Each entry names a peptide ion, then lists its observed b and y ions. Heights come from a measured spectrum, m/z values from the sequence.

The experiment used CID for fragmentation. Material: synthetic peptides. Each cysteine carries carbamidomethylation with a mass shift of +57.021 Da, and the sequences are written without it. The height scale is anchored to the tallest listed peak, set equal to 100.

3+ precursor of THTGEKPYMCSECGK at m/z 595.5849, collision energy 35
204.134 ... 1 [y2], 239.114 ... 27 [b2], 340.162 ... 4 [b3], 364.165 ... 5 [y3], 436.159 ... 1 [y7 2+],
493.208 ... 2 [y4], 523.242 ... 2 [b9 2+], 526.226 ... 2 [b5], 566.217 ... 10 [y9 2+], 580.240 ... 5 [y5],
630.265 ... 6 [y10 2+], 654.321 ... 2 [b6], 711.295 ... 2 [b12 2+], 723.297 ... 45 [y12 2+], 740.270 ... 8 [y6],
773.820 ... 100 [y13 2+], 791.310 ... 1 [b13 2+], 819.821 ... 2 [b14 2+], 871.311 ... 5 [y7], 1034.374 ... 1 [y8],
1131.427 ... 7 [y9]

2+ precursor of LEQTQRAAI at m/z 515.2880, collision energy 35
203.139 ... 5 [y2], 243.134 ... 11 [b2], 274.176 ... 2 [y3], 371.193 ... 5 [b3], 378.704 ... 4 [b6 2+],
394.225 ... 17 [y7 2+], 414.222 ... 11 [b7 2+], 430.277 ... 8 [y4], 449.741 ... 100 [b8 2+], 458.746 ... 8 [y8 2+],
472.240 ... 3 [b4], 558.336 ... 6 [y5], 600.299 ... 4 [b5], 659.383 ... 14 [y6], 756.400 ... 8 [b6],
787.442 ... 21 [y7], 827.437 ... 14 [b7], 898.474 ... 11 [b8], 916.485 ... 1 [y8]

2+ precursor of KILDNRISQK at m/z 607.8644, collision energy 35
242.186 ... 3 [b2], 275.171 ... 2 [y2], 355.270 ... 3 [b3], 362.203 ... 7 [y3], 373.219 ... 6 [y6 2+],
430.733 ... 1 [y7 2+], 470.297 ... 40 [b4], 470.782 ... 7 [b8 2+], 475.287 ... 5 [y4], 487.275 ... 24 [y8 2+],
534.812 ... 28 [b9 2+], 543.817 ... 100 [y9 2+], 584.340 ... 2 [b5], 631.389 ... 3 [y5], 740.441 ... 5 [b6],
745.432 ... 57 [y6], 853.525 ... 8 [b7], 860.458 ... 15 [y7], 940.557 ... 5 [b8], 973.543 ... 32 [y8],
1068.616 ... 9 [b9], 1086.627 ... 13 [y9]

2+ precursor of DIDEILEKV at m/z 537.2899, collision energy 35
229.118 ... 16 [b2], 244.658 ... 2 [y4 2+], 246.181 ... 12 [y2], 344.145 ... 8 [b3], 375.224 ... 11 [y3],
473.188 ... 12 [b4], 478.750 ... 100 [b8 2+], 479.776 ... 74 [y8 2+], 488.308 ... 10 [y4], 586.272 ... 15 [b5],
601.392 ... 5 [y5], 699.356 ... 10 [b6], 730.435 ... 4 [y6], 828.399 ... 42 [b7], 845.461 ... 30 [y7],
956.494 ... 41 [b8]

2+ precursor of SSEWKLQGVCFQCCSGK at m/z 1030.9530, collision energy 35
304.114 ... 1 [b3], 451.197 ... 5 [y4], 490.193 ... 12 [b4], 508.264 ... 2 [b9 2+], 523.696 ... 1 [y8 2+],
601.741 ... 2 [y10 2+], 611.228 ... 16 [y5], 618.288 ... 5 [b5], 665.771 ... 1 [y11 2+], 722.312 ... 9 [y12 2+],
725.843 ... 1 [b12 2+], 731.372 ... 28 [b6], 739.286 ... 9 [y6], 786.360 ... 21 [y13 2+], 805.858 ... 3 [b13 2+],
859.431 ... 29 [b7], 879.400 ... 47 [y14 2+], 885.873 ... 5 [b14 2+], 886.355 ... 25 [y7], 916.452 ... 12 [b8],
929.389 ... 4 [b15 2+], 943.921 ... 13 [y15 2+], 957.900 ... 9 [b16 2+], 987.437 ... 16 [y16 2+], 1015.521 ... 33 [b9],
1046.385 ... 58 [y8], 1145.454 ... 16 [y9], 1175.551 ... 6 [b10], 1202.475 ... 100 [y10], 1322.620 ... 9 [b11],
1330.534 ... 37 [y11], 1443.618 ... 61 [y12], 1450.678 ... 12 [b12], 1571.713 ... 10 [y13], 1610.709 ... 6 [b13],
1757.792 ... 2 [y14], 1770.740 ... 3 [b14], 1857.772 ... 3 [b15], 1886.835 ... 3 [y15], 1914.793 ... 1 [b16]

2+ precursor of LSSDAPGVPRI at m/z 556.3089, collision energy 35
201.123 ... 4 [b2], 288.203 ... 1 [y2], 319.703 ... 12 [y6 2+], 355.221 ... 2 [y7 2+], 385.256 ... 57 [y3],
403.182 ... 11 [b4], 456.251 ... 16 [y9 2+], 474.219 ... 23 [b5], 484.324 ... 3 [y4], 490.762 ... 9 [b10 2+],
499.767 ... 11 [y10 2+], 541.346 ... 8 [y5], 638.398 ... 100 [y6], 709.436 ... 22 [y7], 727.362 ... 15 [b8],
824.415 ... 6 [b9], 911.495 ... 13 [y9], 980.516 ... 2 [b10], 998.527 ... 3 [y10]

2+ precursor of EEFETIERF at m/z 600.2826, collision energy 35
259.092 ... 5 [b2], 282.661 ... 2 [y4 2+], 322.187 ... 24 [y2], 397.706 ... 4 [y6 2+], 406.161 ... 2 [b3],
451.230 ... 46 [y3], 471.240 ... 15 [y7 2+], 517.743 ... 100 [b8 2+], 535.203 ... 2 [b4], 535.761 ... 8 [y8 2+],
564.314 ... 36 [y4], 665.362 ... 38 [y5], 749.335 ... 12 [b6], 794.404 ... 13 [y6], 878.378 ... 2 [b7],
941.473 ... 13 [y7], 1034.479 ... 24 [b8]

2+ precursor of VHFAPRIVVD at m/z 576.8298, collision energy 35
233.113 ... 2 [y2], 237.135 ... 38 [b2], 384.203 ... 27 [b3], 385.232 ... 5 [y7 2+], 411.243 ... 3 [b7 2+],
445.266 ... 1 [y4], 455.240 ... 11 [b4], 458.766 ... 2 [y8 2+], 460.777 ... 23 [b8 2+], 510.311 ... 45 [b9 2+],
527.296 ... 30 [y9 2+], 552.293 ... 2 [b5], 698.420 ... 27 [y6], 708.394 ... 2 [b6], 769.457 ... 31 [y7],
821.478 ... 2 [b7], 916.525 ... 100 [y8], 920.547 ... 10 [b8], 1019.615 ... 1 [b9]

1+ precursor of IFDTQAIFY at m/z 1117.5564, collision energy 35
376.187 ... 2 [b3], 477.234 ... 3 [b4], 605.293 ... 8 [b5], 641.329 ... 6 [y5], 676.330 ... 38 [b6],
742.377 ... 2 [y6], 789.414 ... 100 [b7], 936.483 ... 88 [b8]

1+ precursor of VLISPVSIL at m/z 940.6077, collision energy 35
326.244 ... 1 [b3], 413.276 ... 5 [b4], 510.329 ... 7 [b5], 528.339 ... 50 [y5], 609.397 ... 21 [b6],
615.371 ... 26 [y6], 696.429 ... 58 [b7], 728.455 ... 7 [y7], 809.513 ... 100 [b8]